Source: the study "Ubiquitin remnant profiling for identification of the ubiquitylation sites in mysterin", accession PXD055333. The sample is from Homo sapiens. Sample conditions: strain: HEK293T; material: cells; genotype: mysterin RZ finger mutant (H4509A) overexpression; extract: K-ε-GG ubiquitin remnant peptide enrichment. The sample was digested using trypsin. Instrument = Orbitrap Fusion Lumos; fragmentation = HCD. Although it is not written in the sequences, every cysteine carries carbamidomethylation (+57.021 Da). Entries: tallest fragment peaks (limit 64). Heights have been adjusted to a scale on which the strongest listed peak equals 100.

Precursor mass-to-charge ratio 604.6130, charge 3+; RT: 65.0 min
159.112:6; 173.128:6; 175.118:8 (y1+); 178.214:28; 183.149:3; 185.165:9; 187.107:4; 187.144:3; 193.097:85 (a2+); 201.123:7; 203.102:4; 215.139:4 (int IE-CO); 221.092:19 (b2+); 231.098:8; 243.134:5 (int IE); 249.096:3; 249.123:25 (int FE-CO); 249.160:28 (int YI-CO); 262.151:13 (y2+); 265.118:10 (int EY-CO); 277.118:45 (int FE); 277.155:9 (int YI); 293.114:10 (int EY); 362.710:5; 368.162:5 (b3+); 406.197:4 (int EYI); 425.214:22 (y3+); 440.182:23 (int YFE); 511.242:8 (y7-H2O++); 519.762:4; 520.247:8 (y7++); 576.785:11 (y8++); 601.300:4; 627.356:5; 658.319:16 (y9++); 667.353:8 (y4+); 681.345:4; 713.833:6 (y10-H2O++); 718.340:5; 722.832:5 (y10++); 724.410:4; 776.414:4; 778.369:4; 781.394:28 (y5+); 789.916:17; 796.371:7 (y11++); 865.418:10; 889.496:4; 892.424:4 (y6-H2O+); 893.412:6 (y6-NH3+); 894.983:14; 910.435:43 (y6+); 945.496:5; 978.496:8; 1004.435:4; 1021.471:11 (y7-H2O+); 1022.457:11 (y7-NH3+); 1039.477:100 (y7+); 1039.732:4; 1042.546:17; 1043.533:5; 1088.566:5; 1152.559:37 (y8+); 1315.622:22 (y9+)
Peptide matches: {"GYFEYIEENK[GG]YSR": "99%"}
PTMs: a diglycine remnant of ubiquitin on K10; Error: +0.5 ppm; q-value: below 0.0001; Protein match: Heterogeneous nuclear ribonucleoprotein U (HNRNPU, Q00839); Residues: 256-268; Observed mass: 1810.817 Da; Residues the ladder does not order: G1-Y2